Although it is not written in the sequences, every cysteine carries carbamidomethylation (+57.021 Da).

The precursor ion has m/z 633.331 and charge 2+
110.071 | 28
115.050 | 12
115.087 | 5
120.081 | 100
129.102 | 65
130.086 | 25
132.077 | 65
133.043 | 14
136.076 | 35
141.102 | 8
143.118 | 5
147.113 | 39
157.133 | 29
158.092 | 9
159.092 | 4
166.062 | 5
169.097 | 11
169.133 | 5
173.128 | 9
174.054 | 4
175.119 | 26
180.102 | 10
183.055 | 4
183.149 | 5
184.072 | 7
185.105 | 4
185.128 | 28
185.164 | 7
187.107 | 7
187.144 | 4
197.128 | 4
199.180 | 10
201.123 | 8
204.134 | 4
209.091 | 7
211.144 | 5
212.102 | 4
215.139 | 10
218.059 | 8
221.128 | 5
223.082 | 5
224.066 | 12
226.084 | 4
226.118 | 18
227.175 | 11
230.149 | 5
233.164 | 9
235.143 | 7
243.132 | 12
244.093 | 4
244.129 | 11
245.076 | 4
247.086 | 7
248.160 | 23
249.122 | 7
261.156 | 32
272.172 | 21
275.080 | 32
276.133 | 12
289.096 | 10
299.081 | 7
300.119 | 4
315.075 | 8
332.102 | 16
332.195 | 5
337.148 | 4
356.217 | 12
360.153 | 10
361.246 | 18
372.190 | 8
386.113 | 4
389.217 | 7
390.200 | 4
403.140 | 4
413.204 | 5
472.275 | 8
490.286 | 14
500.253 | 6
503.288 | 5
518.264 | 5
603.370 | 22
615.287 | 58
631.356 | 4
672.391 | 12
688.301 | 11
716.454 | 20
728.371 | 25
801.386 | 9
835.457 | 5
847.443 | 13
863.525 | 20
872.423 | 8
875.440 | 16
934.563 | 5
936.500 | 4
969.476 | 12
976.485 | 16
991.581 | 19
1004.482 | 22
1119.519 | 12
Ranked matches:
  NCGAFLLELTK (secure)
Modifications: only the fixed ones
Calculated mass: 1264.6486 Da
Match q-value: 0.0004
Order not shown by the fragments: N1-C2
Fragment assignments:
147.113: y1
248.160: y2
361.246: y3
490.286: y4
603.370: y5
716.454: y6
863.525: y7
934.563: y8
991.581: y9
275.080: b2
332.102: b3
403.140: b4
129.102: y1-H2O
130.086: y1-NH3
230.149: y2-H2O
472.275: y4-H2O
315.075: b3-NH3
386.113: b4-NH3
247.086: a2
276.133: internal-GAF
289.096: internal-CGA
332.195: internal-AFL
356.217: internal-LLE
389.217: internal-GAFL
503.288: internal-FLLE
120.081: immonium F
133.043: immonium C(cam)

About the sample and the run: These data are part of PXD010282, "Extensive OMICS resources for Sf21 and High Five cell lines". Species listed for the study: Spodoptera frugiperda and Trichoplusia ni. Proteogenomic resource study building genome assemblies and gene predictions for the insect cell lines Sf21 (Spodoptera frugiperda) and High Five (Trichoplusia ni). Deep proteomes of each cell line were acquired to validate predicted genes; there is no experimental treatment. Sample conditions: strain: Sf21; material: cells; extract: tryptic peptides, high pH reversed-phase prefractionated; method: MaxQuant Andromeda peak list, HCD FTMS. Enzyme: trypsin. The software merged each recognised isotope cluster into one peak at charge 1.